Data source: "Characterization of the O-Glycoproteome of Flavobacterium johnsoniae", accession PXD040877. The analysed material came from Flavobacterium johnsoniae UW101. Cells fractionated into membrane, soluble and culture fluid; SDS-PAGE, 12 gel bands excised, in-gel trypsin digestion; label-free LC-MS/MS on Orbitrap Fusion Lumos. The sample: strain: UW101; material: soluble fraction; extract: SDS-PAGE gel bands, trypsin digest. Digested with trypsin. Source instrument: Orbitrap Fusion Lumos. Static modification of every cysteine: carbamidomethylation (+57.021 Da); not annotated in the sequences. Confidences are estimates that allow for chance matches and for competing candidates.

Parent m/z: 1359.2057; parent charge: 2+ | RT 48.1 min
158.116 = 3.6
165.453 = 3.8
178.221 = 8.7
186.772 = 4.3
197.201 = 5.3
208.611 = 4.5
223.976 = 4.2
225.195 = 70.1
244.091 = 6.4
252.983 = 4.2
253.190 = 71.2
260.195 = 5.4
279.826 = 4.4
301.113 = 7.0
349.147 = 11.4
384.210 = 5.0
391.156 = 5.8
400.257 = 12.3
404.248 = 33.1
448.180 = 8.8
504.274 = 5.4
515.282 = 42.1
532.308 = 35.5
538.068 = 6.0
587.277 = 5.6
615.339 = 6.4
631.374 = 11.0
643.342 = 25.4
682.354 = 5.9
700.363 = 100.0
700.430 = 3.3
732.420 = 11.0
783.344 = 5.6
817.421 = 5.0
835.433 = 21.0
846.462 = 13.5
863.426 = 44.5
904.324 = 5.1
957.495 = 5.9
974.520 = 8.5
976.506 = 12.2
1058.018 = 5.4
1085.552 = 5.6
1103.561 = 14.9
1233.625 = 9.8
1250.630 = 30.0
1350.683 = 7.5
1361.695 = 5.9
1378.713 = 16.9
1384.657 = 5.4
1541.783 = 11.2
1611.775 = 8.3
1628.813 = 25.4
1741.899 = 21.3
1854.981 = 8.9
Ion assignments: 260.195 = y2 +IK, 404.248 = y4 +GS, 532.308 = y5 +Q, 631.374 = y6 +V, 732.420 = y7 +T, 846.462 = y8 +N, 974.520 = y9 +Q, 1103.561 = y10 +E, 1250.630 = y11 +F, 1378.713 = y12 +K, 1541.783 = y13 +Y, 1628.813 = y14 +S, 1741.899 = y15 +L, 1854.981 = y16 +I, 253.190 = b2 +(+26.02)-IL, 400.257 = b3 +F, 515.282 = b4 +D, 643.342 = b5 +Q, 700.363 = b6 +G, 863.426 = b7 +Y, 976.506 = b8 +I, 957.495 = y9-NH3, 1085.552 = y10-H2O, 1361.695 = y12-NH3, 682.354 = b6-H2O, 225.195 = a2, 835.433 = a7, 1350.683 = prec-NH3++, 244.091 = internal-DQ, 301.113 = internal-DQG, 349.147 = internal-QGY, 391.156 = internal-FDQ, 448.180 = internal-FDQG
Peptide matches:
1. (+26.02)-ILFDQGYILSYKFEQNTVQGSIK (0.90)
PTMs: an acetaldehyde adduct on the N-terminus
Error: -5.3 ppm
Bond coverage: 19 of 22
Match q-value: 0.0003
Protein's organism: Flavobacterium johnsoniae
Measured neutral mass: 2716.397 Da
Residues the ladder does not order: I1-L2, G20-S21, I22-K23